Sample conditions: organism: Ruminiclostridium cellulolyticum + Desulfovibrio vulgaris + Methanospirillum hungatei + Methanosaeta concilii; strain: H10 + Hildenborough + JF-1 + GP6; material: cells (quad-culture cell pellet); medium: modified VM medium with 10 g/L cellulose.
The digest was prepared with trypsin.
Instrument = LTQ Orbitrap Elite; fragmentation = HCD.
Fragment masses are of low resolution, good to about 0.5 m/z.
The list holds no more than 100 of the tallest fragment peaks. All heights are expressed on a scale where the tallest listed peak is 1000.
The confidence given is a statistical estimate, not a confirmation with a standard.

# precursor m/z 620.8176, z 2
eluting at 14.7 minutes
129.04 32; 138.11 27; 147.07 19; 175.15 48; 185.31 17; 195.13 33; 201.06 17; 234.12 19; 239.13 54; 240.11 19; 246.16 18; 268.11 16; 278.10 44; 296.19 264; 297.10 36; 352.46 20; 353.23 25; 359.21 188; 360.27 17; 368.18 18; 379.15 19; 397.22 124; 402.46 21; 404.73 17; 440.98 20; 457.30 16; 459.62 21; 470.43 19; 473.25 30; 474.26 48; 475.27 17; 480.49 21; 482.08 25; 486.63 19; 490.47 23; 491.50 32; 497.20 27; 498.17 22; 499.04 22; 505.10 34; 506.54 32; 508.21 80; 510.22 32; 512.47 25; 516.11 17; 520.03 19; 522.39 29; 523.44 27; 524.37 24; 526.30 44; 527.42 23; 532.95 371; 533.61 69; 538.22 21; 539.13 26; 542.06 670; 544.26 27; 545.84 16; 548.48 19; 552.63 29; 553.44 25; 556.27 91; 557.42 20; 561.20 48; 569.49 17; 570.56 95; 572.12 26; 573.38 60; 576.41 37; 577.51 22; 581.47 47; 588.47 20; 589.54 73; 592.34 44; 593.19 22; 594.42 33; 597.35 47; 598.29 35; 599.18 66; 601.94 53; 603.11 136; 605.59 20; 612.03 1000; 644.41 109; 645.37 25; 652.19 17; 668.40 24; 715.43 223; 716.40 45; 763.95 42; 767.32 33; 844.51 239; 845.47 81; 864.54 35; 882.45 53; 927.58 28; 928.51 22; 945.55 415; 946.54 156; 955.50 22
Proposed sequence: TGHTEAAVDLAR
Estimated probability: 0.99
Close rivals: -
Modifications: none
Chemical formula: C51H85N17O19
Theoretical neutral mass: 1239.6208 Da
Backbone bonds with an ion: 10 of 11
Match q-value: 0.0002
Protein: Riboflavin biosynthesis protein RibBA (ribBA, B8I3K8)
Residues: 140-151
Precursor neutral mass: 1239.621 Da
Fragment assignments: [(175.15, "y1"), (359.21, "y3"), (474.26, "y4"), (573.38, "y5"), (644.41, "y6"), (715.43, "y7"), (844.51, "y8"), (945.55, "y9"), (542.06, "y10 2+"), (570.56, "y11 2+"), (296.19, "b3"), (397.22, "b4"), (526.30, "b5"), (597.35, "b6"), (668.40, "b7"), (767.32, "b8"), (882.45, "b9"), (556.27, "y5-NH3"), (927.58, "y9-H2O"), (532.95, "y10-H2O 2+"), (278.10, "b3-H2O"), (508.21, "b5-H2O"), (612.03, "precursor-H2O 2+"), (360.27, "y3 13C"), (475.27, "y4 13C"), (557.42, "y5-NH3 13C"), (645.37, "y6 13C"), (716.40, "y7 13C"), (845.47, "y8 13C"), (946.54, "y9 13C")]